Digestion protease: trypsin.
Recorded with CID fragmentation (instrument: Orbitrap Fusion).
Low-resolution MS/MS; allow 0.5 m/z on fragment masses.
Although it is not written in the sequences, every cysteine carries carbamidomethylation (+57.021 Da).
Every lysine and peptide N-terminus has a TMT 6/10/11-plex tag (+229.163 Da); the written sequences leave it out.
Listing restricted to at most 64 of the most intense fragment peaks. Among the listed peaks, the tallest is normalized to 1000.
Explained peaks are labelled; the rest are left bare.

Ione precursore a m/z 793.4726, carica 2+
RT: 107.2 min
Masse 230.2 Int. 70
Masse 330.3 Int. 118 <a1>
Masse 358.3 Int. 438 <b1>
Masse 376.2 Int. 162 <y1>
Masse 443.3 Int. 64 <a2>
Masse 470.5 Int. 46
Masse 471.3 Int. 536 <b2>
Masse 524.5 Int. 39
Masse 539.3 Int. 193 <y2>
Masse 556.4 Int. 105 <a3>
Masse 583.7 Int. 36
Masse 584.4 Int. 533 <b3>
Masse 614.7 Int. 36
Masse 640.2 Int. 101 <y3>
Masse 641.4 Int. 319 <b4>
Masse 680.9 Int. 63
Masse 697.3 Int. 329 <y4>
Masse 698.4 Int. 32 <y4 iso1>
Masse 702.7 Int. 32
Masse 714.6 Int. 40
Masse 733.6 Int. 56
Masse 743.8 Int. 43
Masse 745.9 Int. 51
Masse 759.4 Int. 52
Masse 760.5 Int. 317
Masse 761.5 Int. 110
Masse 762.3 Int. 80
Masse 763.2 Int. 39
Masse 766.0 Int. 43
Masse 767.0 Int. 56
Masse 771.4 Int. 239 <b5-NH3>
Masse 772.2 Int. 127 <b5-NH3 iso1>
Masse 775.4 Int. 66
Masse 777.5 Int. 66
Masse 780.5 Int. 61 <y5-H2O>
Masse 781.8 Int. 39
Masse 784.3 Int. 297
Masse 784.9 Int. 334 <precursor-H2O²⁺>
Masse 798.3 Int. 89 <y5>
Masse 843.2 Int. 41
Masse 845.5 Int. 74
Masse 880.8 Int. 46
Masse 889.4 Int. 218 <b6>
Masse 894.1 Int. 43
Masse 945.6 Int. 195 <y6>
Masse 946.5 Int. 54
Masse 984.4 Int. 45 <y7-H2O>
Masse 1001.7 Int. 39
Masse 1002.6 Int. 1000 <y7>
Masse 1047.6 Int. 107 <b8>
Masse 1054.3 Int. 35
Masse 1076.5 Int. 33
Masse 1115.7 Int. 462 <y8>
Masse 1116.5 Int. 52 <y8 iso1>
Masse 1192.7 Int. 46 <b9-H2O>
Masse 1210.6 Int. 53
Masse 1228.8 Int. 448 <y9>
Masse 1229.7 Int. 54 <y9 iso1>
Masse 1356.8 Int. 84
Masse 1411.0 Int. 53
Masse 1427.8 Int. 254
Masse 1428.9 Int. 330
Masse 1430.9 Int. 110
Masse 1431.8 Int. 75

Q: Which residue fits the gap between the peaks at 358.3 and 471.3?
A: The observed gap, 113.0, agrees with the residue mass of leucine or isoleucine (L/I), 113.1.

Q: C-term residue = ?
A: Lysine (K)

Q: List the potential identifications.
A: QLLGFTGTYK (99%)